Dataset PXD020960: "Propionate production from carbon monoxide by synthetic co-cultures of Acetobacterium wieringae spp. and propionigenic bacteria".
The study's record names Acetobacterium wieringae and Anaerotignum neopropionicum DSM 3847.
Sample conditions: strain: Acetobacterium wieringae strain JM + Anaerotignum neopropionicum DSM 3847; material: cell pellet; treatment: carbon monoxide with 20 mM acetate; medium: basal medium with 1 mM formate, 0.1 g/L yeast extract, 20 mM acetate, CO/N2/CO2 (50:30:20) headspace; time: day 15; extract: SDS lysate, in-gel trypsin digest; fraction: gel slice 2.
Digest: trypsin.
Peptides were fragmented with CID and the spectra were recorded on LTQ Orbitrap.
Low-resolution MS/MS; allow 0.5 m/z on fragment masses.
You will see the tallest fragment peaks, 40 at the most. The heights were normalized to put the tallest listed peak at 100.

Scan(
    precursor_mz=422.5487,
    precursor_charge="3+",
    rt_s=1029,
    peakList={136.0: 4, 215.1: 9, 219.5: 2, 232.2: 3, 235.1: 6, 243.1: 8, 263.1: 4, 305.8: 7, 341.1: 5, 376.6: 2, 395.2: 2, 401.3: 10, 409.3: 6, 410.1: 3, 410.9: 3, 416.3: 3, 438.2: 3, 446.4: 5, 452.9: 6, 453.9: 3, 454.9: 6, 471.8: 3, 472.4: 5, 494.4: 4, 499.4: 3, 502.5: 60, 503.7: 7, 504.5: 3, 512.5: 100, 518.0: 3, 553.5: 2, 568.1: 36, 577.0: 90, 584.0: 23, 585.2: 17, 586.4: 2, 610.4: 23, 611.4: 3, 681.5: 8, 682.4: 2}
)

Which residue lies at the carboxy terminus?
Lysine, K.

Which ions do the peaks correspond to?
136.0 → imm. Y
215.1 → a2
243.1 → b2
305.8 → y5^2
438.2 → y3
454.9 → y8^2
512.5 → y9^2
568.1 → y10-H2O^2
577.0 → y10^2
610.4 → y5
611.4 → y5+i
681.5 → y6
682.4 → y6+i

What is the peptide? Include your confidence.
IEDNLAGDYKK
Probability correct: 0.99

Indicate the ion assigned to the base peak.
Peak m/z 512.5 -> y9^2: the last 9 residues (DNLAGDYKK), charge 2+.